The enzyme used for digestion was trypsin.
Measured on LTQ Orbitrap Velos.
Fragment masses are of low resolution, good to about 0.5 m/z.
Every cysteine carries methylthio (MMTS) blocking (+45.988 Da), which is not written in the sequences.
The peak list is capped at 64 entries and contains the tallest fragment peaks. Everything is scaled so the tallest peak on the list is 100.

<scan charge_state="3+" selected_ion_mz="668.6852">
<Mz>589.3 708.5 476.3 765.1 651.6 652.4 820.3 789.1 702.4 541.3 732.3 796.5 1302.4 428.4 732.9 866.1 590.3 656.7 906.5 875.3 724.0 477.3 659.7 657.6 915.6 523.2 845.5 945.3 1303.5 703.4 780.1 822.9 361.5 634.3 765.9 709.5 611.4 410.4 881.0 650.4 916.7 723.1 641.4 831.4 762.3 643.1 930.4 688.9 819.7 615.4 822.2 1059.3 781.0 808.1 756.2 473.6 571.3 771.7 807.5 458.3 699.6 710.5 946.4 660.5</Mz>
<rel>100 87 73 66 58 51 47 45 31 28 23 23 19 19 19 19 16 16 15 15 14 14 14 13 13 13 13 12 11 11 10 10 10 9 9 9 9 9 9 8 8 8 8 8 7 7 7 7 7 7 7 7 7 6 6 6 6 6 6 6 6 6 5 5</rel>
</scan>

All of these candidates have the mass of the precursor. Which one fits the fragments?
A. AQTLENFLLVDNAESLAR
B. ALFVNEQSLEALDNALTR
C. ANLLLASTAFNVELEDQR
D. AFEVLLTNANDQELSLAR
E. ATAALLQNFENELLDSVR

Option: E; peptide: ATAALLQNFENELLDSVR. Match counts for b and y ions: 2 for A, 1 for B, 3 for C, 3 for D and 18 for E.

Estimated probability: 99%
What each peak is: b5 at 428.4, y4-H2O at 458.3, y4 at 476.3, y4 isotope at 477.3, b6-H2O at 523.2, b6 at 541.3, y5-H2O at 571.3, y5 at 589.3, y5 isotope at 590.3, y10++ at 611.4, a7 at 641.4, b12++ at 651.6, b13-H2O++ at 699.6, y6 at 702.4, y6 isotope at 703.4, b13++ at 708.5, y12++ at 732.3, b14++ at 765.1, y13-H2O++ at 780.1, y13++ at 789.1, b15++ at 822.9, y7 at 831.4, y14++ at 845.5, b16++ at 866.1, y15++ at 881.0, b17-H2O++ at 906.5, b17++ at 915.6, b9 at 930.4